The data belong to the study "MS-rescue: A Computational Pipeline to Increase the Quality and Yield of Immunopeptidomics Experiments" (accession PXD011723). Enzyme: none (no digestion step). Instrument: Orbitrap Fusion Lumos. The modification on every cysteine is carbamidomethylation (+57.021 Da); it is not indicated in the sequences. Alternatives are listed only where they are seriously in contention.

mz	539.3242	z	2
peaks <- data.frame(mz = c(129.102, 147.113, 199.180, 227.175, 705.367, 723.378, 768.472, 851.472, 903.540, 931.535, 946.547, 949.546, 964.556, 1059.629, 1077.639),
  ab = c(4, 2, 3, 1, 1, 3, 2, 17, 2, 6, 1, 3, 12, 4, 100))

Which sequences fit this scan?
ILKERGAYK (very high)

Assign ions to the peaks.
  1077.64 precursor
  851.47 y7
  964.56 y8
  931.54 b8
  129.10 y1-H2O
  723.38 y6
  199.18 a2
  903.54 a8
  768.47 b7
  147.11 y1
  705.37 y6-H2O
  227.18 b2
  946.55 y8-H2O

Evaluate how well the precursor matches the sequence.
The deviation from the calculated m/z of 539.3244 is -0.4 ppm.